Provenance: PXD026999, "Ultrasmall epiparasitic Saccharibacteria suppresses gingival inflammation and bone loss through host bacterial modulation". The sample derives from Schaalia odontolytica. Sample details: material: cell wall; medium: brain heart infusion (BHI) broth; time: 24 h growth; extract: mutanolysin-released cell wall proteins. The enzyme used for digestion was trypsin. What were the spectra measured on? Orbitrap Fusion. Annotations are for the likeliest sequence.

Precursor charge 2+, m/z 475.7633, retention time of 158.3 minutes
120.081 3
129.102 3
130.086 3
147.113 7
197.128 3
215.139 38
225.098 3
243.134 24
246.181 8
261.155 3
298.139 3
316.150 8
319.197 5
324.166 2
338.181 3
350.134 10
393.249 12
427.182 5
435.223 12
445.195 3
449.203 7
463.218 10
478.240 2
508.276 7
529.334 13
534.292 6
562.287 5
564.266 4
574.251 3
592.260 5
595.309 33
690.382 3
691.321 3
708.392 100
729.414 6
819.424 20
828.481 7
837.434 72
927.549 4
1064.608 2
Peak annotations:
| m/z | ion |
|---|---|
| 147.11 | y1 |
| 246.18 | y2 |
| 393.25 | y3 |
| 508.28 | y4 |
| 595.31 | y5 |
| 708.39 | y6 |
| 837.43 | y7 |
| 243.13 | b2 |
| 129.10 | y1-H2O |
| 130.09 | y1-NH3 |
| 690.38 | y6-H2O |
| 819.42 | y7-H2O |
| 215.14 | a2 |
| 298.14 | int. LSD-H2O |
| 316.15 | int. LSD |
| 350.13 | int. SDF |
| 445.20 | int. ELSD |
| 449.20 | int. SDFV |
| 463.22 | int. LSDF |
| 120.08 | imm(F) |
First choice: IELSDFVK, high, 99%
Chemical formula: C44H71N9O14
Calculated monoisotopic mass: 949.5120 Da
Mass error: -0.0 ppm
Share of listed intensity explained: 79%
Source protein: Large ribosomal subunit protein bL12 (rplL, A0A6N2R9X5)
Protein's organism: Schaalia odontolytica
Precursor neutral mass: 949.512 Da
Cleavage: one end was not made by the enzyme
Residues whose order the peaks leave open: none